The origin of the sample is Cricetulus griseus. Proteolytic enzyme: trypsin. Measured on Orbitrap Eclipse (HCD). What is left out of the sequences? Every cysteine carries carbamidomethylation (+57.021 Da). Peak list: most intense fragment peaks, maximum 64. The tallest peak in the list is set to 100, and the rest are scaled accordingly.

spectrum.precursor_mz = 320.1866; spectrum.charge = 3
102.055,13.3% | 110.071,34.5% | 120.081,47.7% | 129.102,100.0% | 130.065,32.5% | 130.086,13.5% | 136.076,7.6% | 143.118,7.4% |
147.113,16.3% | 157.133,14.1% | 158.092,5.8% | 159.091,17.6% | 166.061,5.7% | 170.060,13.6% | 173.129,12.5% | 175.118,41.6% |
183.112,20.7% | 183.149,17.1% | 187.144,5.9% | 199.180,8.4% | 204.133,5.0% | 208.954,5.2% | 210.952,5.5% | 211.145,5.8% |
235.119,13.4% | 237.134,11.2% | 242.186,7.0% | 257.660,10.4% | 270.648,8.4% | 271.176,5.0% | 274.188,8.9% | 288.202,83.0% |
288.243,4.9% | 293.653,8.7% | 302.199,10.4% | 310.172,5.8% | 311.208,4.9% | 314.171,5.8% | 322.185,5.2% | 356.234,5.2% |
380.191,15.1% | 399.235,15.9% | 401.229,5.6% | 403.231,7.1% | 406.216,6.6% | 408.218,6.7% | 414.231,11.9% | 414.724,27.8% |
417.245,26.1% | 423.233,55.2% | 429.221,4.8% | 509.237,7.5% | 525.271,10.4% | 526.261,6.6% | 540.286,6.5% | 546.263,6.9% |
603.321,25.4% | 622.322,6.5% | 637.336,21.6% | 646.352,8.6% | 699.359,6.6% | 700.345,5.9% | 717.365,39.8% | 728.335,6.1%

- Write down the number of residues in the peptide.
  The peptide has 7 residues.

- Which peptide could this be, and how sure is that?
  {"LKNWEIR": "very strong, 99%"}

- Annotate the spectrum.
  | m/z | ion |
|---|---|
| 102.055 | immonium E |
| 158.092 | y1-NH3 |
| 159.091 | immonium W |
| 175.118 | y1 |
| 242.186 | b2 |
| 271.176 | y2-NH3 |
| 288.202 | y2 |
| 293.653 | y4-NH3^2 |
| 399.235 | y3-H2O |
| 414.231 | y6-H2O^2 |
| 414.724 | y6-NH3^2 |
| 417.245 | y3 |
| 423.233 | y6^2 |
| 429.221 | KNW internal |
| 603.321 | y4 |
| 699.359 | y5-H2O |
| 700.345 | y5-NH3 |
| 717.365 | y5 |

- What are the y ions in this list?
  y1, y2, y3, y4, y5 and y6.